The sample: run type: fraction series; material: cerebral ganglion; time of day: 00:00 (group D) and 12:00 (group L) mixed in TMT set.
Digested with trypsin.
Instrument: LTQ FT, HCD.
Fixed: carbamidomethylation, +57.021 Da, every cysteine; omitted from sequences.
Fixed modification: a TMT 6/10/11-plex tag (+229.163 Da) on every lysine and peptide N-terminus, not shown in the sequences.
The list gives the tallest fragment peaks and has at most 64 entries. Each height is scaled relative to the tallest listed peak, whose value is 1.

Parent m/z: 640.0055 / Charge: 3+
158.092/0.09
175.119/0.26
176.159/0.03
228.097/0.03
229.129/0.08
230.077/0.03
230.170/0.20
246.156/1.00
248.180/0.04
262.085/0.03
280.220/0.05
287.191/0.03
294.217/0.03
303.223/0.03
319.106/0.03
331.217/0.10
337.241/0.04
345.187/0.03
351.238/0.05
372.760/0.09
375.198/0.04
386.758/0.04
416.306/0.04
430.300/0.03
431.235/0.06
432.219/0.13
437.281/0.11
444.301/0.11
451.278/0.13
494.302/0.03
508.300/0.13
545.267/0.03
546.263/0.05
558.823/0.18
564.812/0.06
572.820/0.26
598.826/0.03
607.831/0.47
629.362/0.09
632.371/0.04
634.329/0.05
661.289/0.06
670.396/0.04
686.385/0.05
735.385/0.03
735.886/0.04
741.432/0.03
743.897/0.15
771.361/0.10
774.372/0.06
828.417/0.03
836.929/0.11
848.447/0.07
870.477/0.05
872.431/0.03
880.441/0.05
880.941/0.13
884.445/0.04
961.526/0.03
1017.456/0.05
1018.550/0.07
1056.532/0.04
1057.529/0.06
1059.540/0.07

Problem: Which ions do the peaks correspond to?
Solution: 158.09 y1-NH3, 175.12 y1, 229.13 y2-NH3, 230.08 int. ND, 230.17 tag ion, 246.16 y2, 294.22 b1 2+, 351.24 b2 2+, 386.76 b3 2+, 432.22 y4, 451.28 b4 2+, 508.30 b5 2+, 572.82 b6 2+, 629.36 b7 2+, 634.33 p-NH3 3+, 661.29 y6, 686.39 b8 2+, 735.39 b9-NH3 2+, 735.89 b9-NH3 2+ iso1, 743.90 b9 2+, 774.37 y7, 828.42 b11-NH3 2+, 836.93 b11 2+, 1017.46 y9

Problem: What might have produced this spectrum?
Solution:
1. KNAENELNDAN(+0.98)AR (99%)

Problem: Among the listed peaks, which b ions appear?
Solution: b1, b2, b3, b4, b5, b6, b7, b8, b9 and b11.

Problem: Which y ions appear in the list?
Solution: y1, y2, y4, y6, y7 and y9.